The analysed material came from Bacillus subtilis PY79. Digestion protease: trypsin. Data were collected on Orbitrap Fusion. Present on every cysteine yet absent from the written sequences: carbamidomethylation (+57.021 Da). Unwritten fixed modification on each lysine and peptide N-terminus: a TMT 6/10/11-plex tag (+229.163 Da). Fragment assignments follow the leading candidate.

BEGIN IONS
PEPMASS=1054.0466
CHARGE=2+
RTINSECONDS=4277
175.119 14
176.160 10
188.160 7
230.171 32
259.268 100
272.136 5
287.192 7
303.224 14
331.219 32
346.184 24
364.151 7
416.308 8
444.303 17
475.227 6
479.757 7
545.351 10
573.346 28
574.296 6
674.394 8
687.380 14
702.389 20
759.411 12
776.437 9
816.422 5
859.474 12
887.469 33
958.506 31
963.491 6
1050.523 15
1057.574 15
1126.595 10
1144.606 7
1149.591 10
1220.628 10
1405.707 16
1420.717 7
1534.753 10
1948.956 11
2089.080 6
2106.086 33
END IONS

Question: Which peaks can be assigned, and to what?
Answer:
y1 +R 175.119
y3 +GN 346.184
y4 +E 475.227
y5 +V 574.296
y6 +I 687.380
y7 +E 816.422
y8 +F 963.491
y9 +S 1050.523
y10 +V 1149.591
y11 +A 1220.628
y13 +GQ 1405.707
y14 +E 1534.753
b1 +T 331.219
b2 +L 444.303
b3 +E 573.346
b4 +E 702.389
b5 +G 759.411
b6 +Q 887.469
b7 +A 958.506
b8 +V 1057.574
b9 +S 1144.606
b11 +FE 1420.717
y2-NH3 272.136
b9-H2O 1126.595
a1 303.224
a2 416.308
a3 545.351
a4 674.394
a6 859.474
int(SFE) 364.151
whole tag 230.171

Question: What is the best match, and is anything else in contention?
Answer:
  TLEEGQAVSFEIVEGNR (prob. 99%)

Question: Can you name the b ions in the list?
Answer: b1, b2, b3, b4, b5, b6, b7, b8, b9 and b11.

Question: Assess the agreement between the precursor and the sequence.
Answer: The error is -0.5 ppm, given a calculated m/z of 1054.0471.

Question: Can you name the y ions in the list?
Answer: y1, y3, y4, y5, y6, y7, y8, y9, y10, y11, y13 and y14.

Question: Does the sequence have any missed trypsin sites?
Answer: No, none.